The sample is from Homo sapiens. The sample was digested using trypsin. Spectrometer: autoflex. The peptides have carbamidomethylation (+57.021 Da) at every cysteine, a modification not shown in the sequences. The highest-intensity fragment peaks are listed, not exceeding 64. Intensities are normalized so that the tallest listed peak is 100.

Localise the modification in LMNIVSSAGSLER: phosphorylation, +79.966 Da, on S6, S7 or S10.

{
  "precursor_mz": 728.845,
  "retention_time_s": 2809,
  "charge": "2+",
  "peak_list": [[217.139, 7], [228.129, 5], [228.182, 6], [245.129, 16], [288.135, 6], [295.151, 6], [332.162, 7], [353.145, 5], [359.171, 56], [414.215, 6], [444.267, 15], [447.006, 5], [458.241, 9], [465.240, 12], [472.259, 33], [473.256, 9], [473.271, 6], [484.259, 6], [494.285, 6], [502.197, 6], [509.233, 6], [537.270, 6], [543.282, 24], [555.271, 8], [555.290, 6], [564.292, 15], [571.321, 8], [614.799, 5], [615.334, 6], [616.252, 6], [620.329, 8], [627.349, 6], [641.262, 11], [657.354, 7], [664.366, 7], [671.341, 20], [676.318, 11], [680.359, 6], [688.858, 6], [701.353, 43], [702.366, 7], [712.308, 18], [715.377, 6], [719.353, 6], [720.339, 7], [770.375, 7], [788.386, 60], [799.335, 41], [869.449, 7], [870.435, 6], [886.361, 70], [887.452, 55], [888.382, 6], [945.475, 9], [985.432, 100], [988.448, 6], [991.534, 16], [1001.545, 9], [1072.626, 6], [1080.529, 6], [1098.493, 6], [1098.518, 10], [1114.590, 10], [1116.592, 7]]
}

With the modification on S10 there is a fit to y5 at 641.262 and y6 at 712.308; with it on S7 there is not. Placement on S10 fits y5 at 641.262, y6 at 712.308 and y7 at 799.335; placement on S6 does not. The modification is placed on S10, which gives LMNIVSSAGS[+79.9663]LER.

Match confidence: 99%
Marked peaks: 641.262 y5; 712.308 y6 +A; 799.335 y7 +S; 886.361 y8 +S; 985.432 y9 +V; 1098.518 y10 +I; 245.129 b2 +LM; 359.171 b3 +N; 472.259 b4 +I; 571.321 b5 +V; 543.282 y5-H3PO4; 701.353 y7-H3PO4; 788.386 y8-H3PO4; 887.452 y9-H3PO4; 1080.529 y10-H2O; 1114.590 y11-H3PO4; 217.139 a2; 720.339 precursor-NH3²⁺; 458.241 int MNIV